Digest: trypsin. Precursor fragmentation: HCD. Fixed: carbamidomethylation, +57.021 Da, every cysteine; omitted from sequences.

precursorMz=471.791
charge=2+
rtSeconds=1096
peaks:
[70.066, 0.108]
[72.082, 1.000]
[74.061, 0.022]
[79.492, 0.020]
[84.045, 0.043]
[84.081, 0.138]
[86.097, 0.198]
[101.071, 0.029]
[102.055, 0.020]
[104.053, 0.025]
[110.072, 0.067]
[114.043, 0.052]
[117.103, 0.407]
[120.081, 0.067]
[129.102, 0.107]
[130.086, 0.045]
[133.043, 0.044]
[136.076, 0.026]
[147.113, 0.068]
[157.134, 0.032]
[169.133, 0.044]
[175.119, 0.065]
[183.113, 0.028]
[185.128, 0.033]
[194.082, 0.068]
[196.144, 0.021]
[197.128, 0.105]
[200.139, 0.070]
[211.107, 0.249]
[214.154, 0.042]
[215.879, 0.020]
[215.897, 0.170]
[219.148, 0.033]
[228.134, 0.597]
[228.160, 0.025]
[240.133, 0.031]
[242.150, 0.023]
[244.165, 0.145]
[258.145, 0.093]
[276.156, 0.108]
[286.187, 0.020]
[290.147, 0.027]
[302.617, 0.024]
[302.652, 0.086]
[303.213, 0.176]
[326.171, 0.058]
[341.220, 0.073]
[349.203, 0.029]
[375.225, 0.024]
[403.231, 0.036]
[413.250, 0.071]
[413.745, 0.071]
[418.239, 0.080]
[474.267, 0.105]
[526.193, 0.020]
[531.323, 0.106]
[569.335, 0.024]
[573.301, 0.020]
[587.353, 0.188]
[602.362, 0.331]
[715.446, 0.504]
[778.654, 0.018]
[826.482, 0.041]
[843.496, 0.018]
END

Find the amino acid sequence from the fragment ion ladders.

With m/z 471.791 and charge 2+, the precursor has a neutral mass of 941.567 Da.

Series: y; read from: C-terminus; start: water plus a proton (19.018):
y1 147.113: +128.095 = K
y2 303.213: +156.100 = R
y3 418.239: +115.026 = D
y4 531.323: +113.084 = L/I
y5 602.362: +71.039 = A
y6 715.446: +113.084 = L/I
y7 843.496: +128.050 = Q
From the final y ion to the full peptide (MH+): 99.08 = V

b-ion ladder, read starting at the N-terminus, from a single proton (1.007):
b2 228.134: +227.127 = possibly A + R, or L/I + N, or Q + V (order not shown)
b3 341.220: +113.086 = L/I

Match: VQLAIDRK, calculated mass 941.566 Da. The masses do not tell L from I, so that choice is not read from the ladders.

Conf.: high, 99%
Annotated peaks: 147.113 y1 +K | 303.213 y2 +R | 418.239 y3 +D | 531.323 y4 +I | 602.362 y5 +A | 715.446 y6 +L | 843.496 y7 +Q | 228.134 b2 +VQ | 341.220 b3 +L | 129.102 y1-H2O | 130.086 y1-NH3 | 286.187 y2-NH3 | 826.482 y7-NH3 | 413.250 y7-H2O++ | 413.745 y7-NH3++ | 211.107 b2-NH3 | 200.139 a2 | 157.134 int LA-CO | 185.128 int LA | 214.154 int QL-CO | 242.150 int QL | 72.082 imm(V) | 84.045 imm(Q-NH3) | 84.081 imm(K-NH3) | 86.097 imm(L/I) | 101.071 imm(Q)